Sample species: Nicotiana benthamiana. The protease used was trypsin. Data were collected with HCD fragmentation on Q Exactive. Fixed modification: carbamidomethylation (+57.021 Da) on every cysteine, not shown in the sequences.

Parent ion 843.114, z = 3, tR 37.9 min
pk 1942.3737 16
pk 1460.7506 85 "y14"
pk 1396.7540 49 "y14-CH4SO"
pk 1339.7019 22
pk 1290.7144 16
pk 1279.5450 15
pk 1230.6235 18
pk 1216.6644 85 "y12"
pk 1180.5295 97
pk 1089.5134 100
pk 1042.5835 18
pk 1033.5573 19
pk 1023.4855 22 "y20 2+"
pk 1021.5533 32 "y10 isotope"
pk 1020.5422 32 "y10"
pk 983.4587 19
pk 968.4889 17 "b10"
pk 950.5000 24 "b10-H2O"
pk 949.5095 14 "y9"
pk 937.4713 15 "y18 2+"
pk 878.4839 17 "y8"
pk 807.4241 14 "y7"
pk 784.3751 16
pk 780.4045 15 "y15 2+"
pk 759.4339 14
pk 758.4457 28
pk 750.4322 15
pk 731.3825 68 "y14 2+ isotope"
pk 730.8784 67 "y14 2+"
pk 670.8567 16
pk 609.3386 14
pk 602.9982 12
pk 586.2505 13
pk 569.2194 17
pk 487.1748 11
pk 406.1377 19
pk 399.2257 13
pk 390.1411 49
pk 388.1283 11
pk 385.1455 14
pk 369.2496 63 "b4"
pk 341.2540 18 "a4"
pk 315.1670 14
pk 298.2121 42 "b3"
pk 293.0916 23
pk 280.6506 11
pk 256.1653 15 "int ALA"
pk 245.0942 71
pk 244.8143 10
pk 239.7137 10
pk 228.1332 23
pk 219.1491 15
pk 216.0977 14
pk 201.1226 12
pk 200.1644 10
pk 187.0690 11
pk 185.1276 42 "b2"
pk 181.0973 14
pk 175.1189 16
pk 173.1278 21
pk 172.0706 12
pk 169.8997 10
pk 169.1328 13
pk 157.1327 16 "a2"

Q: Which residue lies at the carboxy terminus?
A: Lysine, symbol K.

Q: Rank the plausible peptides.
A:
1. LALALGDENAVPM(+15.99)PVAAAANEAFKK, probability 99%

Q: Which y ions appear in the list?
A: y7, y8, y9, y10, y12, y14, y15, y18 and y20.

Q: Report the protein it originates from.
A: Glyoxylate/succinic semialdehyde reductase 1 (LOC104217511, A0A1U7VVX0, Nicotiana sylvestris), residues 243 to 267; the same sequence is also encoded elsewhere (other genes: 2).

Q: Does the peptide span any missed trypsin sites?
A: 1: after K24.